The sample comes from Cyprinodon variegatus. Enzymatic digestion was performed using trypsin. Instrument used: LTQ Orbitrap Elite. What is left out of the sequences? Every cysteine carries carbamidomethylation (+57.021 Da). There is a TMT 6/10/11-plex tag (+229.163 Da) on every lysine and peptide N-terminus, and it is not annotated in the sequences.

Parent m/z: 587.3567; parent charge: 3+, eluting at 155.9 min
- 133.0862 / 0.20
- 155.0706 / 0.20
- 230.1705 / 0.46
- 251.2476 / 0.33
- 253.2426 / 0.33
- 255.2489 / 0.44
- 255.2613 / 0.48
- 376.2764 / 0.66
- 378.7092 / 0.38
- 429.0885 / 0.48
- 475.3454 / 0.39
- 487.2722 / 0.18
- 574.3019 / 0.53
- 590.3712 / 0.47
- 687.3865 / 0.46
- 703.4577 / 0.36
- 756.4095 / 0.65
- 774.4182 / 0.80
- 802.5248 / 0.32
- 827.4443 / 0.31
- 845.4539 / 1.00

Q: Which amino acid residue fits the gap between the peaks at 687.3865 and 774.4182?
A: Delta = 87.0317; match: serine (S) (residue mass 87.0320).

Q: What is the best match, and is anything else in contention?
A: GAESLSALVLDVK
Certainty: 99%

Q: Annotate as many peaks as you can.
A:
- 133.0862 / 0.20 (?)
- 155.0706 / 0.20 (?)
- 230.1705 / 0.46 (whole tag)
- 251.2476 / 0.33 (?)
- 253.2426 / 0.33 (?)
- 255.2489 / 0.44 (?)
- 255.2613 / 0.48 (?)
- 376.2764 / 0.66 (y1)
- 378.7092 / 0.38 (?)
- 429.0885 / 0.48 (?)
- 475.3454 / 0.39 (y2)
- 487.2722 / 0.18 (b3)
- 574.3019 / 0.53 (b4)
- 590.3712 / 0.47 (y3)
- 687.3865 / 0.46 (b5)
- 703.4577 / 0.36 (y4)
- 756.4095 / 0.65 (b6-H2O)
- 774.4182 / 0.80 (b6)
- 802.5248 / 0.32 (y5)
- 827.4443 / 0.31 (b7-H2O)
- 845.4539 / 1.00 (b7)